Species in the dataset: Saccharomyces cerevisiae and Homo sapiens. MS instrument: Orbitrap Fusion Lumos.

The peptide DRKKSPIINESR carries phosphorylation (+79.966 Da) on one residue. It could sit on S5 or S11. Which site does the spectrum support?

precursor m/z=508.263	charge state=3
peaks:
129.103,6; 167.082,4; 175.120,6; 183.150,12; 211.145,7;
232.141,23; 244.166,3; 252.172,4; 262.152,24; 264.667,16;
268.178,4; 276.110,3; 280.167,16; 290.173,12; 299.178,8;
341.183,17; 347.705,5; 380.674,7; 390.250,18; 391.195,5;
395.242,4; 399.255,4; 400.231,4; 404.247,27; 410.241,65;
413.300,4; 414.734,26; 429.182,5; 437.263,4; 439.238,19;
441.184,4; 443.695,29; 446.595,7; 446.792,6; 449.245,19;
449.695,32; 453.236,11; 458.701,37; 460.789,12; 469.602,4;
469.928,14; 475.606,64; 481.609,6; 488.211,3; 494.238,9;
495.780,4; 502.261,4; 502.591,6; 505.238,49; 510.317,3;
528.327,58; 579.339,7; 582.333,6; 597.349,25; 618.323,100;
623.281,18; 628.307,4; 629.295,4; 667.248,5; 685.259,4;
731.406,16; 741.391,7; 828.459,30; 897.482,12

DRKKS[Phospho]PIINESR, with S5 as the site. Take y4+ at 505.238, y5+ at 618.323 and y7+ at 828.459: this evidence fits S5 and not S11.

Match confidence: very strong, 99%
Peak identities:
175.120 → y1+
262.152 → y2+
391.195 → y3+
505.238 → y4+
618.323 → y5+
731.406 → y6+
828.459 → y7+
414.734 → y7++
469.928 → y11+++
400.231 → b3+
528.327 → b4+
264.667 → b4++
453.236 → b7++
488.211 → y4-NH3+
897.482 → y8-H3PO4+
449.245 → y8-H3PO4++
510.317 → b4-H2O+
597.349 → b5-H3PO4+
299.178 → b5-H3PO4++
347.705 → b6-H3PO4++
404.247 → b7-H3PO4++
460.789 → b8-H3PO4++
582.333 → b10-H3PO4++
475.606 → p-H3PO4+++
502.261 → p-H2O+++
502.591 → p-NH3+++
183.150 → int. PI-CO
211.145 → int. PI
413.300 → int. RKK